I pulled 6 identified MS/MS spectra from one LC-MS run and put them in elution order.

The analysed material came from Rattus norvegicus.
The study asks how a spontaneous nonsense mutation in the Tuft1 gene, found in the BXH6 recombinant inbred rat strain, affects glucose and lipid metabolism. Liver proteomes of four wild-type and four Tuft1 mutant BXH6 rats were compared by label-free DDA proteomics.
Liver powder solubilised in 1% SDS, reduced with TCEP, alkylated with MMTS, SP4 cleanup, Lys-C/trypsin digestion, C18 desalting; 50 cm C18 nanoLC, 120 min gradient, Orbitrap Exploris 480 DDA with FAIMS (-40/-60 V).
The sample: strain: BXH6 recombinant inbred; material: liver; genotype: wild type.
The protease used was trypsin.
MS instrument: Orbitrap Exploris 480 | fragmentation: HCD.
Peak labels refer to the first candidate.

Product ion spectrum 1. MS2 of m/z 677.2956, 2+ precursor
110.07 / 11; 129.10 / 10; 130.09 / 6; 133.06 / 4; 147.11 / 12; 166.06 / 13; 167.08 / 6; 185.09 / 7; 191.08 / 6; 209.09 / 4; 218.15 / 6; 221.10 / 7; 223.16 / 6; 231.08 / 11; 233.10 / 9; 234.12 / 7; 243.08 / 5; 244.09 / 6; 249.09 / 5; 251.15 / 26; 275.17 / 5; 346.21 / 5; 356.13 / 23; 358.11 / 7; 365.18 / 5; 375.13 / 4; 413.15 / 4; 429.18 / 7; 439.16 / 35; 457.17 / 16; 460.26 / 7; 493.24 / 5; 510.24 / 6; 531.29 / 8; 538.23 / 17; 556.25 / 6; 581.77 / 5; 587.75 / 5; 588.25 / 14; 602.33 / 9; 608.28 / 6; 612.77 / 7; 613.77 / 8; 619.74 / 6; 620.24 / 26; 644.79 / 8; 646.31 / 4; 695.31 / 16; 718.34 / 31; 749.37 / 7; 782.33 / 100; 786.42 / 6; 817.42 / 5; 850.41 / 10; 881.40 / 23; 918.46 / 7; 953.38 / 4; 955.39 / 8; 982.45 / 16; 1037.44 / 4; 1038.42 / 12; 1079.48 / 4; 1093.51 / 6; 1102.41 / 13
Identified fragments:
m/z 147.11: y1
m/z 275.17: y2
m/z 346.21: y3
m/z 460.26: y4
m/z 531.29: y5
m/z 602.33: y6
m/z 749.37: y7
m/z 850.41: y8
m/z 1093.51: y10
m/z 612.77: y11^2
m/z 129.10: y1-H2O
m/z 130.09: y1-NH3
m/z 786.42: y8-CH4SO
m/z 243.08: b2-H2O
m/z 358.11: b3-H2O
m/z 233.10: a2
Top hit: EMDQTM(ox)AANAQK
Match probability: 0.90
Modifications: oxidation on M6
Intensity explained: 17%
Bond coverage: 10 of 11
Protein match: UMP-CMP kinase (Cmpk1, Q4KM73)
Stretches of unproven order: D3-Q4

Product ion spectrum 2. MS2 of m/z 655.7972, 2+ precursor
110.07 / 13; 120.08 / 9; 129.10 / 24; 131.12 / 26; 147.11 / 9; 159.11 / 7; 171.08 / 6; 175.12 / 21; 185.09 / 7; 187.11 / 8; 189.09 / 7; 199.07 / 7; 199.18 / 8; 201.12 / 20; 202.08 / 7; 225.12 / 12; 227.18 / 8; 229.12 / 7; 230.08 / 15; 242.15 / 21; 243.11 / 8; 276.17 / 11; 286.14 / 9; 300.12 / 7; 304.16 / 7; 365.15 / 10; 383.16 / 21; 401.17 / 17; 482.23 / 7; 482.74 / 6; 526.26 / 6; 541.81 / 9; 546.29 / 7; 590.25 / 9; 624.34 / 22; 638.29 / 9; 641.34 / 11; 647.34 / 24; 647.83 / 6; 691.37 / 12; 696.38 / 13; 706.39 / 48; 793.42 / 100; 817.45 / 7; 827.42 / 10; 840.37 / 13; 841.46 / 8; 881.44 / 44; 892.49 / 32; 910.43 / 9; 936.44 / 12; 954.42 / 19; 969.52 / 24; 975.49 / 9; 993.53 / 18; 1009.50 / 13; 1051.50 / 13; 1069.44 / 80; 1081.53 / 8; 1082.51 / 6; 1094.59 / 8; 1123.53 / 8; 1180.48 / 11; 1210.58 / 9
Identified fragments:
m/z 175.12: y1
m/z 276.17: y2
m/z 691.37: y6
m/z 840.37: y7
m/z 954.42: y8
m/z 1069.44: y9
m/z 242.15: b2
m/z 1180.48: y10-NH3
m/z 590.25: y10-H2O^2
m/z 225.12: b2-NH3
Top hit: LQDNC(mmts)TNSITR
Match probability: 0.99
Modifications: methylthio (MMTS) blocking on C5
Intensity explained: 21%
Bond coverage: 6 of 10
Stretches of unproven order: L1-Q2, T6-I9

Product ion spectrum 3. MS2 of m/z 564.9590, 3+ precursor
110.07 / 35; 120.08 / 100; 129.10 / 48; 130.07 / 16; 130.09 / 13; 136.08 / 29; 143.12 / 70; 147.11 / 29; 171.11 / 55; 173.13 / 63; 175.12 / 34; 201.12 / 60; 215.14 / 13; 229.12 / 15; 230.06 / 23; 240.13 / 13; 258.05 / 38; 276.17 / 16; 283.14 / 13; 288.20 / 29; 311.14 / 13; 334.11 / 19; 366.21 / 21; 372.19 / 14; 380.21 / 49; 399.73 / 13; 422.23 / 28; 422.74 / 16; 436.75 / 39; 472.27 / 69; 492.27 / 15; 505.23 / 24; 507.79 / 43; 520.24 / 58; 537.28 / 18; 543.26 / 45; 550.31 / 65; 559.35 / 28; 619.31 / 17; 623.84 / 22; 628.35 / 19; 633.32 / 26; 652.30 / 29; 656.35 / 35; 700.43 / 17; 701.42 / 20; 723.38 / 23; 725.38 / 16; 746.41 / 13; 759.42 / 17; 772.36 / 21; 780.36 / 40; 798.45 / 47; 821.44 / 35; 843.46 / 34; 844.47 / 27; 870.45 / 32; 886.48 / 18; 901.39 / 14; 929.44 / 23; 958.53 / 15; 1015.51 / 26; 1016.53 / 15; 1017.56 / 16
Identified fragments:
m/z 175.12: y1
m/z 550.31: y9^2
m/z 623.84: y10^2
m/z 334.11: b3
m/z 110.07: imm. H
m/z 120.08: imm. F
Top hit: DAM(ox)LFPSFIHSQKR
Match probability: 0.90
Modifications: oxidation on M3
Intensity explained: 14%
Bond coverage: 4 of 13
Protein match: Catalase (Cat, P04762)
Stretches of unproven order: D1-M3, P6-K13

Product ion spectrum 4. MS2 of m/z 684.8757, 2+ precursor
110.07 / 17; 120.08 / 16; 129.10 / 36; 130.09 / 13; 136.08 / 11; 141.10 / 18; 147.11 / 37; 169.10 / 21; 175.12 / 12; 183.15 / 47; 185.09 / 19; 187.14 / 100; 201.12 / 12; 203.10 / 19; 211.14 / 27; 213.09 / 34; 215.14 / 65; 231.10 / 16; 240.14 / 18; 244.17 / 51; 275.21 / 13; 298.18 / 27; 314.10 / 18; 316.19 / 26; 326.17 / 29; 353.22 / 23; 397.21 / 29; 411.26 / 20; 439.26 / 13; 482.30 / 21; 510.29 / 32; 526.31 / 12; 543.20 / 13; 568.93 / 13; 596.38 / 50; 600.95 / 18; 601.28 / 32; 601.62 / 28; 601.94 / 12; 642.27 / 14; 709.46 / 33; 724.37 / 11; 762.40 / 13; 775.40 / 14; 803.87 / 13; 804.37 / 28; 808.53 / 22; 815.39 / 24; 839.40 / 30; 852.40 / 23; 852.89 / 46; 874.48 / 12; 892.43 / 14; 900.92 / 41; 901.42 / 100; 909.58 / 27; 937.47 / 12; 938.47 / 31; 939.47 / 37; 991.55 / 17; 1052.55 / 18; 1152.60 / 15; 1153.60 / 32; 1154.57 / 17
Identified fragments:
m/z 147.11: y1
m/z 244.17: y2
m/z 596.38: y6
m/z 709.46: y7
m/z 808.53: y8
m/z 909.58: y9
m/z 129.10: y1-H2O
m/z 130.09: y1-NH3
m/z 411.26: y4-NH3
m/z 482.30: y5-NH3
m/z 314.10: b3-H2O
m/z 543.20: b5-H2O
m/z 642.27: b6-H2O
m/z 240.14: int PAA
m/z 353.22: int IPAA
Top hit: DSEQTVIPAAIPK
Match probability: 0.99
Modifications: none
Intensity explained: 24%
Bond coverage: 6 of 12
Stretches of unproven order: D1-Q4, P8-I11

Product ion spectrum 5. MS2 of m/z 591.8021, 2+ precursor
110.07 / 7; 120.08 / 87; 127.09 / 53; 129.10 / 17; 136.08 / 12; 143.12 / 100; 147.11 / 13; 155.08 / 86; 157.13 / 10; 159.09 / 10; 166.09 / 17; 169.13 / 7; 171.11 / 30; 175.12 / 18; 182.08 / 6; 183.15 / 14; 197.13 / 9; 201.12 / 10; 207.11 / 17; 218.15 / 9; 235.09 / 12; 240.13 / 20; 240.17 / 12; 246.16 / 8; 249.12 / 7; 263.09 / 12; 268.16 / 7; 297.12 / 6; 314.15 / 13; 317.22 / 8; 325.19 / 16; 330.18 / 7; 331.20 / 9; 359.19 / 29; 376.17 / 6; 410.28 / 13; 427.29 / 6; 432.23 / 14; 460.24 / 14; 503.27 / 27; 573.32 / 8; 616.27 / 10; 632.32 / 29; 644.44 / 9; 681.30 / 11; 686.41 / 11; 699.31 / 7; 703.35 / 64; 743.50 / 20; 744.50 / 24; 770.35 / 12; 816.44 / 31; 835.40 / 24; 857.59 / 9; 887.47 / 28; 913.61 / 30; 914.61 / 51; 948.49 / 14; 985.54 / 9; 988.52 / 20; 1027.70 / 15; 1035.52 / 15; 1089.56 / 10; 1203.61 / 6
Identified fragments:
m/z 147.11: y1
m/z 359.19: y3
m/z 460.24: y4
m/z 573.32: y5
m/z 686.41: y6
m/z 835.40: y7
m/z 948.49: y8
m/z 1035.52: y9
m/z 129.10: y1-H2O
m/z 330.18: b3-H2O
m/z 207.11: a2
m/z 120.08: imm. F
Top hit: FSLC(mmts)ILTPDK
Match probability: 0.99
Modifications: methylthio (MMTS) blocking on C4
Intensity explained: 20%
Bond coverage: 8 of 9
Protein match: Myosin phosphatase Rho-interacting protein (Mprip, Q9ERE6)
Stretches of unproven order: P8-D9

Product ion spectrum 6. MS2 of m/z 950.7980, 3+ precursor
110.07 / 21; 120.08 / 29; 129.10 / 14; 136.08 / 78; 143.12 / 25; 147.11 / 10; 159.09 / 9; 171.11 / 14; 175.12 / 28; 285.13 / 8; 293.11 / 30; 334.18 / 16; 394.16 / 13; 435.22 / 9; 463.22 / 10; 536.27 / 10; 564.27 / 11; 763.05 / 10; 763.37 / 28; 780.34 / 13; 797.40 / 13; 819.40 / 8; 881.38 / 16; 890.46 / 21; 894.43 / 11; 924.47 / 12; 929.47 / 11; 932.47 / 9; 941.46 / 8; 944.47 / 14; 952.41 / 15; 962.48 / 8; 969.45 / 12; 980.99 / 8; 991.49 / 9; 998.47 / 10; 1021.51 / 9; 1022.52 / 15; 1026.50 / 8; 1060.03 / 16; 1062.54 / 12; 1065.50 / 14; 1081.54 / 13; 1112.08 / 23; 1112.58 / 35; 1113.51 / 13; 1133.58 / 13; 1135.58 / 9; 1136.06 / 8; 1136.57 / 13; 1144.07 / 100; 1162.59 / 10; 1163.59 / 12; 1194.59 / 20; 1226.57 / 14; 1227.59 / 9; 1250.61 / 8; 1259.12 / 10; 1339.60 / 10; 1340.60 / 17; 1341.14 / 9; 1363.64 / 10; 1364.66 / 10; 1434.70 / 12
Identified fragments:
m/z 175.12: y1
m/z 998.47: y8
m/z 1113.51: y9
m/z 1226.57: y10
m/z 1363.64: y11
m/z 1434.70: y12
m/z 980.99: y16^2
m/z 1060.03: y18^2
m/z 1144.07: y20^2
m/z 1194.59: y21^2
m/z 1259.12: y22^2
m/z 171.11: b2
m/z 334.18: b3
m/z 463.22: b4
m/z 564.27: b5
m/z 1022.52: y17-H2O^2
m/z 1162.59: y21-CH4SO^2
m/z 1250.61: y22-NH3^2
m/z 143.12: a2
m/z 435.22: a4
m/z 536.27: a5
m/z 929.47: precursor-CH4SO^3
m/z 293.11: int YE
m/z 394.16: int YET
m/z 110.07: imm. H
m/z 120.08: imm. F
m/z 136.08: imm. Y
Top hit: GIYETPAGTILYHAHLDIEAFTM(ox)DR
Match probability: 0.90
Modifications: oxidation on M23
Intensity explained: 54%
Bond coverage: 12 of 24
Protein match: Argininosuccinate synthase (Ass1, P09034)
Stretches of unproven order: G1-I2, P6-A7, G8-T9, I10-H13, I18-D24